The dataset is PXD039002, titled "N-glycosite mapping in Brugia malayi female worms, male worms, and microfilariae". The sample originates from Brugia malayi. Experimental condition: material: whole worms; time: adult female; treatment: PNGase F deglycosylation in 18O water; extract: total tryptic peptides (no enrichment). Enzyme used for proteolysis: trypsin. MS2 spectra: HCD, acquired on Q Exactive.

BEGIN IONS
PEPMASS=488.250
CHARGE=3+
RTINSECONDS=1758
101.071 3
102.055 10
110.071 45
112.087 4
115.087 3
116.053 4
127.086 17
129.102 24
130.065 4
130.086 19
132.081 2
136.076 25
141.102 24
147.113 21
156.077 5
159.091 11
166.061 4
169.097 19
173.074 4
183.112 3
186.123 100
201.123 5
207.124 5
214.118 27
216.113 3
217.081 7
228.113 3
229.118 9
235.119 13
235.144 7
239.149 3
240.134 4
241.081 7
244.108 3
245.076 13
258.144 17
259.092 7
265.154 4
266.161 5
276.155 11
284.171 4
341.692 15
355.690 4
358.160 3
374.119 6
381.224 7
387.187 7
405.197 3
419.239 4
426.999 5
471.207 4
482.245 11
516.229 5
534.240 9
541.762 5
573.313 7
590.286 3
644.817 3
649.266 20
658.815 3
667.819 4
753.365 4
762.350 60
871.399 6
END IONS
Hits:
1. YVRPGHGWEPHK (confidence 99%)
Monoisotopic mass: 1461.7266 Da
Share of listed intensity explained: 31%
Bonds covered: 6 of 11
Order not fixed by the main ion series: Y1-R3, P4-G5, G7-E9
Annotation: 147.113 is y1+ +K; 284.171 is y2+ +H; 381.224 is y3+ +P; 753.365 is y6+ +GWE; 419.239 is b3+ +YVR; 573.313 is b5+ +PG; 355.690 is b6++ +H; 541.762 is b9++ +GWE; 590.286 is b10++ +P; 658.815 is b11++ +H; 129.102 is y1-H2O+; 130.086 is y1-NH3+; 266.161 is y2-H2O+; 235.144 is a2+; 482.245 is parent-H2O+++; 102.055 is immonium E; 110.071 is immonium H; 112.087 is immonium R-NH3; 136.076 is immonium Y; 159.091 is immonium W
Looks chimeric with: NVIDEEEK (2+, m/z 488.24): 214.118 is b2+; 276.155 is y2+; 405.197 is y3+; 534.240 is y4+; 649.266 is y5+; 762.350 is y6+